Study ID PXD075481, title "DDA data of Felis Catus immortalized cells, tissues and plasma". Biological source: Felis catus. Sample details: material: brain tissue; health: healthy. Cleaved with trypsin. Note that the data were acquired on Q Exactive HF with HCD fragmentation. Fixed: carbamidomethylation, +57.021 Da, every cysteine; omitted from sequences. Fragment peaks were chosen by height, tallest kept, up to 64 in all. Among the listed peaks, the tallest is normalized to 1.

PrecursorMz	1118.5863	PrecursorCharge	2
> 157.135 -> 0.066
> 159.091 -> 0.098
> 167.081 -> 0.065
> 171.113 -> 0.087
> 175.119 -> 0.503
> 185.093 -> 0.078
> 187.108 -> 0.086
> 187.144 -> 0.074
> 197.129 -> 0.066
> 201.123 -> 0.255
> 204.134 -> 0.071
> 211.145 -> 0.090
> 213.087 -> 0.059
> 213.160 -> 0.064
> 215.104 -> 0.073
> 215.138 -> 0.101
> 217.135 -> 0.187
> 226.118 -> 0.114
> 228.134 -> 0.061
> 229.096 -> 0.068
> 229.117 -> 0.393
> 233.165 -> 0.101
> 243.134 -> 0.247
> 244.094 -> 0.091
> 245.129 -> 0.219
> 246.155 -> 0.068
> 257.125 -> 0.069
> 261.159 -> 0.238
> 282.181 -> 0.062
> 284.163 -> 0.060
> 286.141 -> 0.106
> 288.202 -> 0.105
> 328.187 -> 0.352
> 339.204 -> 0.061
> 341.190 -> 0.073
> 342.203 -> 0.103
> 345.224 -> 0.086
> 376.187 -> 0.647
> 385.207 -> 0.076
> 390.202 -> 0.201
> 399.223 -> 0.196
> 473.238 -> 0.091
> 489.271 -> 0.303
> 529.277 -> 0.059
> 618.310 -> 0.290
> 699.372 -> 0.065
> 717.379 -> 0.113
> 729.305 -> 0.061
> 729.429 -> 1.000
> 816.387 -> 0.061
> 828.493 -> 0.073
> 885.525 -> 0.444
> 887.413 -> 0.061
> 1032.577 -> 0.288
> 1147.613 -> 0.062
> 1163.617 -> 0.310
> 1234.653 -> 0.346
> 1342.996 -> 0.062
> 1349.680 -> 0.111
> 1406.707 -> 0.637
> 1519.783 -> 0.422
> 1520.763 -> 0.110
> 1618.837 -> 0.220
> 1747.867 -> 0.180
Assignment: DLFLEVLGDAMFGVPSVTVAR
Match confidence: almost certain, 99%
Alternatives: none close
Formula: C102H162N24O30S; Calculated mass: 2235.1609 Da; Cleavages seen: 16 of 20; Neutral mass: 2235.158 Da
Assignments: LG internal at 171.113; y1 at 175.119; SV internal at 187.108; VP internal at 197.129; a2 at 201.123; VL internal at 213.160; LE-CO internal at 215.138; b2 at 229.117; LF-CO internal at 233.165; LE internal at 243.134; GDA internal at 244.094; y2 at 246.155; LF internal at 261.159; LEV internal at 342.203; y3 at 345.224; b3 at 376.187; VLGD internal at 385.207; FLE internal at 390.202; EVLG internal at 399.223; b4 at 489.271; b5 at 618.310; b6-H2O at 699.372; b6 at 717.379; y7 at 729.429; y8 at 828.493; y9 at 885.525; y10 at 1032.577; y11 at 1163.617; y12 at 1234.653; y13 at 1349.680; y14 at 1406.707; y15 at 1519.783; y16 at 1618.837